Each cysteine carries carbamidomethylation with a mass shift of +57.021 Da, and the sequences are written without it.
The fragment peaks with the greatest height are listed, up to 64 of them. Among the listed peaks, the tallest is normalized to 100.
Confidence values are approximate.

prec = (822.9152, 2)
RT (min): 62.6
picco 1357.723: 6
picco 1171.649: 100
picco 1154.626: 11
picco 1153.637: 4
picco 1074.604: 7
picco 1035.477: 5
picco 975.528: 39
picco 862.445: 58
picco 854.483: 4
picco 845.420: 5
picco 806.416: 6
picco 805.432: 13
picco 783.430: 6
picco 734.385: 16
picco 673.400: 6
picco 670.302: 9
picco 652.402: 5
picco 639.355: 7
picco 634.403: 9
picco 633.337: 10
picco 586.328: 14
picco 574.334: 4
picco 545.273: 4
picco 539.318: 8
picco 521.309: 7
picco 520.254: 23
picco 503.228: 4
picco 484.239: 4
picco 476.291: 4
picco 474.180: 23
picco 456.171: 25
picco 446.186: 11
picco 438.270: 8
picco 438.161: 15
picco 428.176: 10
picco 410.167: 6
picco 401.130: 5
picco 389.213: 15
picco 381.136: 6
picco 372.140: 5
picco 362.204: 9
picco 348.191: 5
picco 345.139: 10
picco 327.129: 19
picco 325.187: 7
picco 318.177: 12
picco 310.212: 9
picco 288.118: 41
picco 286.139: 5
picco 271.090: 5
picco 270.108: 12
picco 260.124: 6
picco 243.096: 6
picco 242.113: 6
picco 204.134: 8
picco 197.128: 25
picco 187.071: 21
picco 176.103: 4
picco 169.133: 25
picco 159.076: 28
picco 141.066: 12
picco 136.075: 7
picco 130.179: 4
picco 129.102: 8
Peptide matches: {"DATGEPVIGATIMANGK": "99%"}
Mods: none; Share of listed intensity explained: 75%; Bond coverage: 13 of 16; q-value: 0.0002; Order not shown by the fragments: D1-A2, G9-A10, G16-K17
Marked peaks:
picco 1357.723: 6 "y14+"
picco 1171.649: 100 "y12+"
picco 1154.626: 11 "y12-NH3+"
picco 1153.637: 4 "y12-H2O+"
picco 1074.604: 7 "y11+"
picco 1035.477: 5 "none"
picco 975.528: 39 "y10+"
picco 862.445: 58 "y9+"
picco 854.483: 4 "none"
picco 845.420: 5 "y9-NH3+"
picco 806.416: 6 "none"
picco 805.432: 13 "none"
picco 783.430: 6 "none"
picco 734.385: 16 "y7+"
picco 673.400: 6 "none"
picco 670.302: 9 "b7+"
picco 652.402: 5 "none"
picco 639.355: 7 "none"
picco 634.403: 9 "none"
picco 633.337: 10 "y6+"
picco 586.328: 14 "y12++"
picco 574.334: 4 "none"
picco 545.273: 4 "none"
picco 539.318: 8 "PVIGAT internal"
picco 521.309: 7 "none"
picco 520.254: 23 "y5+"
picco 503.228: 4 "y5-NH3+"
picco 484.239: 4 "none"
picco 476.291: 4 "none"
picco 474.180: 23 "b5+"
picco 456.171: 25 "b5-H2O+"
picco 446.186: 11 "a5+"
picco 438.270: 8 "PVIGA internal"
picco 438.161: 15 "none"
picco 428.176: 10 "none"
picco 410.167: 6 "none"
picco 401.130: 5 "none"
picco 389.213: 15 "y4+"
picco 381.136: 6 "none"
picco 372.140: 5 "none"
picco 362.204: 9 "none"
picco 348.191: 5 "none"
picco 345.139: 10 "b4+"
picco 327.129: 19 "b4-H2O+"
picco 325.187: 7 "none"
picco 318.177: 12 "y3+"
picco 310.212: 9 "PVI internal"
picco 288.118: 41 "b3+"
picco 286.139: 5 "none"
picco 271.090: 5 "none"
picco 270.108: 12 "b3-H2O+"
picco 260.124: 6 "a3+"
picco 243.096: 6 "none"
picco 242.113: 6 "none"
picco 204.134: 8 "y2+"
picco 197.128: 25 "PV internal"
picco 187.071: 21 "b2+"
picco 176.103: 4 "none"
picco 169.133: 25 "PV-CO internal"
picco 159.076: 28 "a2+"
picco 141.066: 12 "none"
picco 136.075: 7 "none"
picco 130.179: 4 "none"
picco 129.102: 8 "y1-H2O+"

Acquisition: Taxon: Segatella baroniae B14. The proteins underwent trypsin digestion. The measurements used Q Exactive HF as the mass spectrometer and HCD for fragmentation.